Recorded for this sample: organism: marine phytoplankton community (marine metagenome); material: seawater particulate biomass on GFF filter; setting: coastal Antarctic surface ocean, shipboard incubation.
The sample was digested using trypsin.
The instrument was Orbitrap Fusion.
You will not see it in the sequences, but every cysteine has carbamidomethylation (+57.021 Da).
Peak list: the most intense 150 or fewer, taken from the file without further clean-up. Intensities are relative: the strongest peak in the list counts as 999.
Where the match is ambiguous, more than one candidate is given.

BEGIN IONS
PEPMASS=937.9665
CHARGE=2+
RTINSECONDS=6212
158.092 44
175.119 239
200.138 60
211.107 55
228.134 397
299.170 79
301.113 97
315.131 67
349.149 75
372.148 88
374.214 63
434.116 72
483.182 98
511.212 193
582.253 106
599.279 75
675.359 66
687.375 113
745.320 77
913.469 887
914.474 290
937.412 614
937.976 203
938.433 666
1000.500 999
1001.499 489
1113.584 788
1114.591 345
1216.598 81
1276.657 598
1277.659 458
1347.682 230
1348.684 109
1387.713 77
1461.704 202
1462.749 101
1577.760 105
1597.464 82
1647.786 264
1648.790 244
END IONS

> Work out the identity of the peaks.
175.119 = y1 +R; 374.214 = y3 +QA; 687.375 = y6 +LAE; 913.469 = y8 +PE; 1000.500 = y9 +S; 1113.584 = y10 +L; 1276.657 = y11 +Y; 1347.682 = y12 +A; 1647.786 = y15 +ADN; 228.134 = b2 +VQ; 299.170 = b3 +A; 599.279 = b6 +DNA; 158.092 = y1-NH3; 211.107 = b2-NH3; 511.212 = b5-NH3; 582.253 = b6-NH3; 745.320 = b7-NH3; 200.138 = a2; 301.113 = internal-ADN; 315.131 = internal-QAD; 349.149 = internal-NAY; 372.148 = internal-ADNA; 914.474 = y8 isotope; 1001.499 = y9 isotope; 1114.591 = y10 isotope; 1277.659 = y11 isotope; 1348.684 = y12 isotope; 1648.790 = y15 isotope

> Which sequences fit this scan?
VQADNAYLSPELAEQAR
Chance of being right: 99%

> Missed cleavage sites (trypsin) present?
No, none.

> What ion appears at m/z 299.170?
The peak at m/z 299.170 is assigned to b3, which represents the first 3 residues (VQA), charge 1+.

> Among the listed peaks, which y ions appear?
y1, y3, y6, y8, y9, y10, y11, y12 and y15.